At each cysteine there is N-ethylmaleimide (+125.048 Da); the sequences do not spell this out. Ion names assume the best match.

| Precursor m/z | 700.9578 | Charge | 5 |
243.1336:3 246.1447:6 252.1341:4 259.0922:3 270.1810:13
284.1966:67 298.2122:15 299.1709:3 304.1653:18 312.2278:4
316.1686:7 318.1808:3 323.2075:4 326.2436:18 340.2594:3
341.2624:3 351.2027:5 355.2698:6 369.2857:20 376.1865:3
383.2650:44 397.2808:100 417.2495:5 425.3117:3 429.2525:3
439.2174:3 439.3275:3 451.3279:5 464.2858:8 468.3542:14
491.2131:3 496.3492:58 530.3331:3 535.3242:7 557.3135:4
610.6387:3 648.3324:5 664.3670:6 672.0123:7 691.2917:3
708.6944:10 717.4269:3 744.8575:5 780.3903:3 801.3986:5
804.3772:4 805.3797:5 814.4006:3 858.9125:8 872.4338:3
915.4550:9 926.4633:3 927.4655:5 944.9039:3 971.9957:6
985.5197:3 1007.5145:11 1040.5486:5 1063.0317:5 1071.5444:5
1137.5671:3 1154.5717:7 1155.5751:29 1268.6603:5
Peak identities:
ion	m/z
y2 +LR[Label:13C(6)15N(4)]	298.21
y7	872.43
y8 +L	985.52
y12^2	744.86
y13^2 +L	801.40
y14^2 +D	858.91
y15^2 +I	915.46
y15^3	610.64
y16^2 +L	972.00
y16^3	648.33
y17^2 +A	1007.51
y17^3	672.01
y18^2 +Q	1071.54
b3 +MAL	316.17
b4 +I	429.25
b5 +Q	557.31
y18-17^2	1063.03
Proposed sequence: MALIQMGSVEEAVQALIDLHNHDLGENHHLR[Label:13C(6)15N(4)]
Confidence in the match: 90%
Competing matches: -
Mods: a heavy SILAC label on R31
Backbone bonds with an ion: 13 of 30
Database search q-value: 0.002
Order not shown by the fragments: M1-L3, M6-V13, H20-D23, G25-H29, L30-R31

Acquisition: Digestion of the proteins employed trypsin. Instrument used: Q Exactive HF. Fragmentation used: HCD.